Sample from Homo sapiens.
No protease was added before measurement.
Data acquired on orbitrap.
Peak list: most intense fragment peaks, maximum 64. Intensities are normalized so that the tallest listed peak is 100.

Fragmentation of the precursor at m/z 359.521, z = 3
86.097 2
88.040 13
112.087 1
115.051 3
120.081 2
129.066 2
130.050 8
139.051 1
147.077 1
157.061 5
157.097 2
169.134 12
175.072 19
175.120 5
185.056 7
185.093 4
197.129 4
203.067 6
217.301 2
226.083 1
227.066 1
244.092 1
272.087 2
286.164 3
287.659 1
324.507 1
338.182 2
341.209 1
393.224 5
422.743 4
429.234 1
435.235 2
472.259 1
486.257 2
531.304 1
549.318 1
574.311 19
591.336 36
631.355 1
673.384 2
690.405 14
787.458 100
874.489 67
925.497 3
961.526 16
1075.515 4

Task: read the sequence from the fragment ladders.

The neutral mass of the precursor (m/z 359.521, 3+) is 1075.541 Da.

y ladder, read from the C-terminal end, beginning with water plus a proton (19.018):
y1 175.120: +156.102 = R
y2 338.182: +163.062 = Y
y4 591.336: +253.154 = tentatively P + R, order unknown
y5 690.405: +99.069 = V
y6 787.458: +97.053 = P
y7 874.489: +87.031 = S
y8 961.526: +87.037 = S
What is left from the last y ion to MH+: 115.02 = D

Sequence with mass gaps: DSSPV[253.154]YR.

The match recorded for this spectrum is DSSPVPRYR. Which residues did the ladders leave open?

- PR: calculated 253.154, observed 253.154
Calculated mass 1075.541 Da; observed 1075.541 Da.

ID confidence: 0.99
What each peak is:
- 787.46: y6
- 874.49: y7
- 591.34: y4
- 574.31: y4-NH3
- 175.07: a2
- 961.53: y8
- 690.41: y5
- 88.04: a1
- 169.13: int. PV-CO
- 185.06: b2-H2O
- 203.07: b2
- 175.12: y1
- 185.09: int. SP
- 197.13: int. PV
- 157.10: int. SP-CO
- 673.38: y5-NH3
- 338.18: y2
- 272.09: b3-H2O
- 429.23: y7-NH3^2
- 472.26: y8-H2O^2
- 287.66: y4-NH3^2
- 112.09: imm. R-NH3